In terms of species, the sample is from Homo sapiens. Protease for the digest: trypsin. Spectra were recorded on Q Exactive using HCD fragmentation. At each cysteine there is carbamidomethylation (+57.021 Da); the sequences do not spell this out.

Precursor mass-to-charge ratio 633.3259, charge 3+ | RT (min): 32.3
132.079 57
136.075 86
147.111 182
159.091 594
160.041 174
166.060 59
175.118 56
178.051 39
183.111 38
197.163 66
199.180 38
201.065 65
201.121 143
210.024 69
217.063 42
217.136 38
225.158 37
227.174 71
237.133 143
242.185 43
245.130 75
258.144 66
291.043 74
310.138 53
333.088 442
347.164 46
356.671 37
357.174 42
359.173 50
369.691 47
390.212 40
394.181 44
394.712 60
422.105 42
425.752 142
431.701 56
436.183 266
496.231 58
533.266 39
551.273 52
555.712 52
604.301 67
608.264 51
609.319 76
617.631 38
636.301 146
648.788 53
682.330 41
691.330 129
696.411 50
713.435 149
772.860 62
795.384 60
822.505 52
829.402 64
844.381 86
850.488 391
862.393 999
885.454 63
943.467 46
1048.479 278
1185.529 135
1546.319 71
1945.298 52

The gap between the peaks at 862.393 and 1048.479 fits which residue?
The gap amounts to 186.086; the matching residue is tryptophan (W) at residue mass 186.079.

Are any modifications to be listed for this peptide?
No, none.

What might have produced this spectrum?
KLIMVQHWPETVCEK
Estimated confidence: 0.99
Could also be: none

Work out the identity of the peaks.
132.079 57 unassigned
136.075 86 unassigned
147.111 182 y1
159.091 594 W immonium
160.041 174 unassigned
166.060 59 unassigned
175.118 56 unassigned
178.051 39 unassigned
183.111 38 internal TV-H2O
197.163 66 unassigned
199.180 38 internal LI-CO
201.065 65 unassigned
201.121 143 internal TV
210.024 69 unassigned
217.063 42 unassigned
217.136 38 internal IM-CO
225.158 37 b2-NH3
227.174 71 internal LI
237.133 143 unassigned
242.185 43 b2
245.130 75 internal IM
258.144 66 y2-H2O
291.043 74 unassigned
310.138 53 y5-NH3++
333.088 442 unassigned
347.164 46 unassigned
356.671 37 unassigned
357.174 42 unassigned
359.173 50 internal MVQ
369.691 47 unassigned
390.212 40 unassigned
394.181 44 unassigned
394.712 60 unassigned
422.105 42 unassigned
425.752 142 b7++
431.701 56 y7++
436.183 266 y3
496.231 58 internal MVQH
533.266 39 unassigned
551.273 52 internal VQHW
555.712 52 unassigned
604.301 67 unassigned
608.264 51 unassigned
609.319 76 unassigned
617.631 38 unassigned
636.301 146 y5
648.788 53 y10-NH3++
682.330 41 unassigned
691.330 129 unassigned
696.411 50 b6-NH3
713.435 149 b6
772.860 62 unassigned
795.384 60 unassigned
822.505 52 unassigned
829.402 64 unassigned
844.381 86 y7-H2O
850.488 391 b7
862.393 999 y7
885.454 63 unassigned
943.467 46 unassigned
1048.479 278 y8
1185.529 135 y9
1546.319 71 unassigned
1945.298 52 unassigned

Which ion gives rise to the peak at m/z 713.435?
m/z 713.435 is identified as b6, representing the first 6 residues (KLIMVQ), charge 1+.

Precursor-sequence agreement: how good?
Calculated m/z 633.3269 implies an error of -1.7 ppm.